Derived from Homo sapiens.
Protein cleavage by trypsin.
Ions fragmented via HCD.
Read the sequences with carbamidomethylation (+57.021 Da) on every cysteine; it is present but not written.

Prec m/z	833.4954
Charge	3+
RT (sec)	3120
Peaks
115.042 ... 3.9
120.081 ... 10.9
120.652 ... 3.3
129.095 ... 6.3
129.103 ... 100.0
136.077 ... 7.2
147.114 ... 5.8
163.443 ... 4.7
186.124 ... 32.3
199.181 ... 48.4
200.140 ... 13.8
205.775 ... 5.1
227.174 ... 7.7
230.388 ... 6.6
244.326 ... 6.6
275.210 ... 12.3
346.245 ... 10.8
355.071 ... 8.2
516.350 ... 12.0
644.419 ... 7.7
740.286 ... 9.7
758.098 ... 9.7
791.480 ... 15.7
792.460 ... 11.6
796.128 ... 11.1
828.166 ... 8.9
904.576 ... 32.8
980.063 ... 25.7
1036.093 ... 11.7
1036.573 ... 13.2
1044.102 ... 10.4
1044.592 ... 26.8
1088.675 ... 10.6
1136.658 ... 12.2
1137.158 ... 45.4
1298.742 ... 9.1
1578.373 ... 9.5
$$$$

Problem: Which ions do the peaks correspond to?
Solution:
147.114 → y1
275.210 → y2
346.245 → y3
516.350 → y5
644.419 → y6
791.480 → y7
904.576 → y8
1088.675 → y10
980.063 → y17²⁺
1044.102 → y18²⁺
1136.658 → y20²⁺
227.174 → b2
129.103 → y1-H2O
199.181 → a2
120.081 → imm. F

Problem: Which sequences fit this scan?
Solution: ILGKQENIRVMQLALFQGIAKK - 0.99